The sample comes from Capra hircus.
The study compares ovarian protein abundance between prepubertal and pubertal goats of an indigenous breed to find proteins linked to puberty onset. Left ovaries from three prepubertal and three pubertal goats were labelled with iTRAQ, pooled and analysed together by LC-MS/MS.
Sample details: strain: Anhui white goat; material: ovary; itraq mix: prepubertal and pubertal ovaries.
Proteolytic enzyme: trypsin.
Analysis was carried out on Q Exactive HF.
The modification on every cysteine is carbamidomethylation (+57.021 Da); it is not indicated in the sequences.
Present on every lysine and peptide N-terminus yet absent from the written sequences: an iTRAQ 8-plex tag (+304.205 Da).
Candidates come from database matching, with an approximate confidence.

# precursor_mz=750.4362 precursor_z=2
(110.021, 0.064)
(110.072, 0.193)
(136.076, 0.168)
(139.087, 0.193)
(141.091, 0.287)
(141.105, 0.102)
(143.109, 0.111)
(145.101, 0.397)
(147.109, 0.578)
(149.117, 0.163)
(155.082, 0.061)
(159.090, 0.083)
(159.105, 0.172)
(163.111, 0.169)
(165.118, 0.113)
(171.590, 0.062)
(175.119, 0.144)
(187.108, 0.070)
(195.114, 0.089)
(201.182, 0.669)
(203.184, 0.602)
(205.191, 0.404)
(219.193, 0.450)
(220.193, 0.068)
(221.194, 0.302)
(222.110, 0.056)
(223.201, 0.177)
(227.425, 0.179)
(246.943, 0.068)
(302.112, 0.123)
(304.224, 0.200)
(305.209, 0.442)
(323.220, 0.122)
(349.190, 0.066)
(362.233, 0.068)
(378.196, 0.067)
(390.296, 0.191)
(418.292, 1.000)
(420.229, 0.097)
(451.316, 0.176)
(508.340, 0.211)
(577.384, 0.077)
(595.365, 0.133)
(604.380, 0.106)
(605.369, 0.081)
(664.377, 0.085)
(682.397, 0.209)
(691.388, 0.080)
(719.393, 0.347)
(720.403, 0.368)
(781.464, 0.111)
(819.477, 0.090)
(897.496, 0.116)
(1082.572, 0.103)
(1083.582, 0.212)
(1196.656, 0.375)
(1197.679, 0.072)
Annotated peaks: {"y1": 451.32, "y2": 508.34, "y3": 595.37, "y4": 682.40, "y5": 781.46, "y7": 1082.57, "b1": 418.29, "b2": 604.38, "b3": 719.39, "y4-H2O": 664.38, "a1": 390.30, "a3": 691.39, "imm(W)": 159.09, "intact tag": 305.21}
Candidate: IWDVSSGK
Estimated confidence: high
PTMs: only the fixed ones; Elemental formula: C54[13C]14H110N16[15N]2O19; Precursor error: -1.8 ppm; Order not shown by the fragments: none